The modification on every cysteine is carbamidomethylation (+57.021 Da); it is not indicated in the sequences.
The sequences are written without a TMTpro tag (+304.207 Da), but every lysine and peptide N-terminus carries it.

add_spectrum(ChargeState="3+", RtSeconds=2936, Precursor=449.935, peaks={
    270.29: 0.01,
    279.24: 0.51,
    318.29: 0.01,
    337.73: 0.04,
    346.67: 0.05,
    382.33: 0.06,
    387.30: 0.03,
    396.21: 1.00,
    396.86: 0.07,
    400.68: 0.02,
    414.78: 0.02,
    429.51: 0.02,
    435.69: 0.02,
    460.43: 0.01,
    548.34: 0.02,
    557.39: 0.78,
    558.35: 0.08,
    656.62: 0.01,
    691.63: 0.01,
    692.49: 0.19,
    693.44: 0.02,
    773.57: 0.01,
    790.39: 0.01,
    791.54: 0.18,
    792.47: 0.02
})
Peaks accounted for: 279.24 y5++; 337.73 b5-H2O++; 346.67 b5++; 387.30 b6-H2O++; 396.21 b6++; 400.68 y8++; 548.34 b3; 557.39 y5; 558.35 y5 isotope; 692.49 b5; 693.44 b5 isotope; 791.54 b6; 792.47 b6 isotope
Interpretation: TAASGVPATIR [very likely, 90%]
Modifications: only the fixed ones | Formula: C52[13C]7H103N15[15N]2O18 | Intensity explained: 91% | Bond coverage: 3 of 10 | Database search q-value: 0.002 | Protein match: ABC transporter (DEJ46_26980, A0A5P2AVX0) | Order not fixed by the main ion series: T1-A3, S4-G5, P7-R11

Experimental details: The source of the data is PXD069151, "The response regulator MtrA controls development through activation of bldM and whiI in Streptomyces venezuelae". This sample is of Streptomyces venezuelae origin. Mycelium from 5-day agar colonies lysed (SDS, French press, boiling), methanol/chloroform precipitated, trypsin digested, TMT16plex (12 channels) labelled, pooled, high-pH reversed-phase fractionated, analysed on Orbitrap Eclipse with RTS. The sample: strain: NRRL B-65442; material: mycelium from agar colonies; time: 5 days; mixed channels: wild type and mtrA deletion, each on MYM agar and R2YE agar; genome: NZ_CP018074.1. Protease: trypsin. The instrument was Orbitrap Eclipse, and the fragmentation method was CID. The fragment scans are low resolution (about ±0.5 m/z).